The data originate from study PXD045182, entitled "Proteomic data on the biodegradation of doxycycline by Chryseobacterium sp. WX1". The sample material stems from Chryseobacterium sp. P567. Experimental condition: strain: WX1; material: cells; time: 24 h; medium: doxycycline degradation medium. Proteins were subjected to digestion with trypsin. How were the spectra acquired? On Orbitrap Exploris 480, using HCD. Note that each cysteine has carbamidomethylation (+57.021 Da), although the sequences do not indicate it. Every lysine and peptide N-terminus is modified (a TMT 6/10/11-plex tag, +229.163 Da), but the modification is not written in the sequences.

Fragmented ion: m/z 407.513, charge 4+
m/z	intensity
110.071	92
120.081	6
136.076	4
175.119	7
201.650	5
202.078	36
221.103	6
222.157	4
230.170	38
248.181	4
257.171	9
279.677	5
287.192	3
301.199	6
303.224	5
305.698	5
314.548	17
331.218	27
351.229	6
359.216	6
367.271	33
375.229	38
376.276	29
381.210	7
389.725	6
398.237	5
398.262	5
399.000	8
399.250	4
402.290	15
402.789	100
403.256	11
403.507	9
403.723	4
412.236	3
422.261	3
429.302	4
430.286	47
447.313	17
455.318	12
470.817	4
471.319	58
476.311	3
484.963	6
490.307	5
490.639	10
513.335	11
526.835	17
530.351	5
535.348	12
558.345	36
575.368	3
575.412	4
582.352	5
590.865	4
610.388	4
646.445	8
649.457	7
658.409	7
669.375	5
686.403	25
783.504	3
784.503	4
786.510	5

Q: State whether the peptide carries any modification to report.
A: No reportable modification.

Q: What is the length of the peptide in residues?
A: Number of residues: 8.

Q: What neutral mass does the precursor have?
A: Mass (neutral) 1626.023 Da, computed as (m/z − 1.00728) × 4.

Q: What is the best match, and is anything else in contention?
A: TVQQHAKK
Conf.: confident, 99%

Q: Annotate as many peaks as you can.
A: 376.28 = y1 +K | 367.27 = y2^2 +K | 402.79 = y3^2 +A | 471.32 = y4^2 +H | 314.55 = y4^3 | 535.35 = y5^2 +Q | 331.22 = b1 +T | 430.29 = b2 +V | 558.35 = b3 +Q | 686.40 = b4 +Q | 412.24 = b5^2 +H | 526.84 = y5-NH3^2 | 590.87 = y6-NH3^2 | 669.38 = b4-NH3 | 403.72 = b5-NH3^2 | 303.22 = a1 | 402.29 = a2 | 530.35 = a3 | 658.41 = a4 | 403.26 = parent-NH3^4 | 429.30 = int(AK) | 110.07 = immonium H | 230.17 = tag ion | 403.51 = parent-NH3^4 13C